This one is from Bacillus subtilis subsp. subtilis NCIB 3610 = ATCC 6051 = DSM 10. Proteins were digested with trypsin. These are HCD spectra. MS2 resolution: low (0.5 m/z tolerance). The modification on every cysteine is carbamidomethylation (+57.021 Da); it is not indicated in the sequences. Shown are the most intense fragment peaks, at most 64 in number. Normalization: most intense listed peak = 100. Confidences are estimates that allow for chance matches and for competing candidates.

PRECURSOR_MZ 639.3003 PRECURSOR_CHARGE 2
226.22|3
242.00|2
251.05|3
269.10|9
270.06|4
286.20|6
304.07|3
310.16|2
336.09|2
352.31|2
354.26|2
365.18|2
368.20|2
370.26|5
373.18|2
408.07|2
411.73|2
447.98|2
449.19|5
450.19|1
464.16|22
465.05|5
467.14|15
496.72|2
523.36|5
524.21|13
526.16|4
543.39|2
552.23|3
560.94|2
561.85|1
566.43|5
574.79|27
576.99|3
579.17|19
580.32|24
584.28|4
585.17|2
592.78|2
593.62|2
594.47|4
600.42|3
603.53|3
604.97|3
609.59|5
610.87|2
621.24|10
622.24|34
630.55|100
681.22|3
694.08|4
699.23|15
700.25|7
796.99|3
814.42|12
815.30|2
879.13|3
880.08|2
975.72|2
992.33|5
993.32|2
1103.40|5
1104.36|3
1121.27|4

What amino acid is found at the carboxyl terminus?
Arginine, R.

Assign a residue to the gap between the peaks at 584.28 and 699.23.
Taking the difference yields 114.95, in agreement with aspartate (D), residue mass 115.03.

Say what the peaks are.
b(2)-NH3 at 269.10 | y(2) at 304.07 | y(3) at 464.16 | y(3) iso1 at 465.05 | y(9)++ at 574.79 | y(4) at 579.17 | b(5) at 584.28 | prec-H2O++ at 630.55 | b(6)-H2O at 681.22 | y(5) at 694.08 | b(6) at 699.23 | b(6) iso1 at 700.25 | b(7) at 814.42 | b(7) iso1 at 815.30 | y(8) at 992.33 | y(8) iso1 at 993.32 | b(9) at 1103.40 | b(9) iso1 at 1104.36

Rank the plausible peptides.
ERLGKDDCER - 99%

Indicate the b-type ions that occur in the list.
b5, b6, b7 and b9.